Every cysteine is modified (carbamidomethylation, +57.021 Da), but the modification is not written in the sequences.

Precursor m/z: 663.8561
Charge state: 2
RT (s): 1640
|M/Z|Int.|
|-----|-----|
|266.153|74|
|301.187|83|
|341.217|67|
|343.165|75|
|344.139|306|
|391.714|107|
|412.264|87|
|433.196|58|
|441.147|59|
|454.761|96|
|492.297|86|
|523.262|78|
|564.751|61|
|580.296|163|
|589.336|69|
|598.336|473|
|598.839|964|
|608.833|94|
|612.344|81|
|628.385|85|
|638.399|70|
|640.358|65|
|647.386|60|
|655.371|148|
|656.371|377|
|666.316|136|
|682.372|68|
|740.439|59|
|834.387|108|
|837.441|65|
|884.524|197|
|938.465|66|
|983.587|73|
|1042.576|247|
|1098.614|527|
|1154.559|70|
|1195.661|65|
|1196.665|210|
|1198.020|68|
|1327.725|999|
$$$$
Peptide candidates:
#1 MPDVDLNLKGPK 85%
Formula: C58H99N15O18S; Calculated mass: 1325.7013 Da; Share of listed intensity explained: 24%; Cleavages seen: 5 of 11; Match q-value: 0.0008; Source protein: Neuroblast differentiation-associated protein AHNAK (AHNAK, Q09666); Organism: Homo sapiens; Precursor neutral mass: 1325.698 Da; Peptide ends: one end was not made by the enzyme
Ion assignments:
301.19  y3
884.52  y8
983.59  y9
492.30  y9^2
1098.61  y10
1195.66  y11
598.34  y11^2
589.34  y11-18^2
341.22  int. LNL

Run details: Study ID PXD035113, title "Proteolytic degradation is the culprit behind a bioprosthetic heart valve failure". Organism: Homo sapiens. Protein digestion was performed with trypsin. MS/MS acquired on maXis.